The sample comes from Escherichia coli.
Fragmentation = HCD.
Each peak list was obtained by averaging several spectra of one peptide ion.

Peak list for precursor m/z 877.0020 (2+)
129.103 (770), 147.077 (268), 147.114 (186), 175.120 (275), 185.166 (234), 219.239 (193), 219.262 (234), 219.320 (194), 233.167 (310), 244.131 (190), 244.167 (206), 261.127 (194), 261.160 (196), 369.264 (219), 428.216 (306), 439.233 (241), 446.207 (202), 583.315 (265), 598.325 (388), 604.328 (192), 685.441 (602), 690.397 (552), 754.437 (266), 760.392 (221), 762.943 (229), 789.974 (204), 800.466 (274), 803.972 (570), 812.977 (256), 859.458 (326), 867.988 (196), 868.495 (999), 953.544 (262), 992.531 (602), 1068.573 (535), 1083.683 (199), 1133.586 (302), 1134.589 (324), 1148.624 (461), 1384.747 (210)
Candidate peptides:
1. VIRLEVNEDRIVAVQ	0.90
Modifications: none; Formula: C76H133N23O24; Theoretical neutral mass: 1751.9894 Da; Explained intensity: 36%; Bond coverage: 5 of 14; Species: Escherichia coli; Residues the ladder does not order: V1-R3, L4-E8, R10-A13
Annotated peaks: 147.077 -> y1 +Q; 685.441 -> y6; 800.466 -> y7 +D; 1384.747 -> y12; 369.264 -> b3 +VIR; 953.544 -> b8; 1068.573 -> b9 +D; 754.437 -> b13^2; 803.972 -> b14^2 +V; 604.328 -> b10-NH3^2; 185.166 -> a2; 868.495 -> precursor-NH3^2